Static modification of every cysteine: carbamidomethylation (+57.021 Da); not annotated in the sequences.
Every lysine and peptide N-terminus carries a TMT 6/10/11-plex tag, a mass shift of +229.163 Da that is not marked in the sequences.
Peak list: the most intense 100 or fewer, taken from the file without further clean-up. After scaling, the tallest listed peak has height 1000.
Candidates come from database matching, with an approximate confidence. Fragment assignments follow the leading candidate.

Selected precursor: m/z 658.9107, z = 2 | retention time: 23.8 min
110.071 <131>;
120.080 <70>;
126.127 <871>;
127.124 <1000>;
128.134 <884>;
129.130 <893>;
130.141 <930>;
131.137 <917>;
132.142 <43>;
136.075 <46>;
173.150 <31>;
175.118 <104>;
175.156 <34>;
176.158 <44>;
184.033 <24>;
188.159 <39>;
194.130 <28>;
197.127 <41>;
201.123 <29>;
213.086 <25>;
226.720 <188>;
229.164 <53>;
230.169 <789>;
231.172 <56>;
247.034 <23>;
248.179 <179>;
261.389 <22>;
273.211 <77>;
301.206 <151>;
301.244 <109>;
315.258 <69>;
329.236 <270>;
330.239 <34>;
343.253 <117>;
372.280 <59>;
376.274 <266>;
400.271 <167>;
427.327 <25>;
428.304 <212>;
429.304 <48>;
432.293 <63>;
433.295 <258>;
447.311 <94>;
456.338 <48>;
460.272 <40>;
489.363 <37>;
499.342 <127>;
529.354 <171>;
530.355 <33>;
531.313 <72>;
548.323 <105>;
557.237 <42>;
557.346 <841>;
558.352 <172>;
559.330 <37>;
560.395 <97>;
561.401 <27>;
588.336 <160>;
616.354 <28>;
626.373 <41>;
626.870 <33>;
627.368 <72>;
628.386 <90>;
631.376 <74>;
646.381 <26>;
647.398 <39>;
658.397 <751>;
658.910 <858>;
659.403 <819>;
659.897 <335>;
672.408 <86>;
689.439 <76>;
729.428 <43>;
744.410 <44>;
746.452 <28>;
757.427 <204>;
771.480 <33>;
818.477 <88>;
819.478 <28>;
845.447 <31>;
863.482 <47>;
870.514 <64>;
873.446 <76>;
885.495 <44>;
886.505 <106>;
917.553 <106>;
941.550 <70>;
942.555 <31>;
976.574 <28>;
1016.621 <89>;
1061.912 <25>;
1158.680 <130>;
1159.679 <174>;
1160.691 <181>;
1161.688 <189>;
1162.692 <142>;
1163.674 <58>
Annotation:
y1 376.274
y2 447.311
y3 560.395
y4 689.439
y5 818.477
y6 917.553
y7 1016.621
b1 301.206
b2 400.271
b3 499.342
b4 628.386
b5 757.427
b6 870.514
b7 941.550
y2-H2O 429.304
y4-NH3 672.408
a1 273.211
a2 372.280
a5 729.428
precursor²⁺ 658.910
whole tag 230.169
reporter 126.127
reporter 127.124
reporter 128.134
reporter 129.130
reporter 130.141
reporter 131.137
reporter M+1 132.142
whole tag M+1 231.172
y3 M+1 561.401
precursor²⁺ M+1 659.403
precursor²⁺ M+2 659.897
y5 M+1 819.478
b7 M+1 942.555
First choice: AVVEELAK
Certainty: near certain, 99%
Chemical formula: C54[13C]8H107N11[15N]2O17 | Calculated mass: 1315.8117 Da | Bonds covered: 7 of 7 | Species: Arabidopsis thaliana | Precursor neutral mass: 1315.807 Da | Stretches of unproven order: none

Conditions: The sample material stems from Arabidopsis thaliana. Recorded for this sample: material: whole seedlings. Proteolysis: trypsin. Run on Q Exactive, fragmented with HCD.